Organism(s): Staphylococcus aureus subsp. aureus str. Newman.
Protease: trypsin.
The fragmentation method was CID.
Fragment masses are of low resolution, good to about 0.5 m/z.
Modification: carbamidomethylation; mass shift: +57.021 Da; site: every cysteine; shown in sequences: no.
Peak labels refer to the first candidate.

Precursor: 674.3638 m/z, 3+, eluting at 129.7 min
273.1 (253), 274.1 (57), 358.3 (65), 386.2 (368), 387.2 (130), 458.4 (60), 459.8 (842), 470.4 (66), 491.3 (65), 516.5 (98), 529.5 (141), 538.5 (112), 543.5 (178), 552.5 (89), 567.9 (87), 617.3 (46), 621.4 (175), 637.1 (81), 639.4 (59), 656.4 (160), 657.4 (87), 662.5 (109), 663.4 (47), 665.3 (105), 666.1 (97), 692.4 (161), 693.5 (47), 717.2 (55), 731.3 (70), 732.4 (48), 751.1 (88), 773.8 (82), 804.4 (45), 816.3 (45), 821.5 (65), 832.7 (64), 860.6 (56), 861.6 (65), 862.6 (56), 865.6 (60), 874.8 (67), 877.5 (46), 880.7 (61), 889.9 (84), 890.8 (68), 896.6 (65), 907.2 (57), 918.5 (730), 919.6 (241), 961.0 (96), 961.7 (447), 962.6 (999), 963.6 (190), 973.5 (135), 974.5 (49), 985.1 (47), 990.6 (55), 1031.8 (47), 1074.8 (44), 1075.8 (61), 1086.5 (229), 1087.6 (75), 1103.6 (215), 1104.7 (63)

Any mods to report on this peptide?
No, none.

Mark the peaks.
mz,ion
458.4,y4
621.4,y5
692.4,y6
821.5,y7
918.5,y8
459.8,y8^2
516.5,y9^2
637.1,y11^2
751.1,y13^2
832.7,y14^2
889.9,y15^2
877.5,b7
990.6,b8
1103.6,b9
552.5,b9^2
665.3,b11^2
804.4,y7-NH3
617.3,b5-NH3
731.3,b6-H2O
973.5,b8-NH3
543.5,b9-H2O^2
656.4,b11-H2O^2
693.5,y6+i
919.6,y8+i
974.5,b8-NH3+i
1104.7,b9+i

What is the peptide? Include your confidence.
QNDYLDKILPEAYALVR
Certainty: almost certain, 99%

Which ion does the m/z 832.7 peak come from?
Peak m/z 832.7 -> y14^2: the last 14 residues (YLDKILPEAYALVR), charge 2+.

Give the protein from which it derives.
Protein translocase subunit SecA 1 (secA1, A6QF62), residues 60 to 76.

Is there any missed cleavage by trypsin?
The missed-cleavage count is 1, with no cut after K7.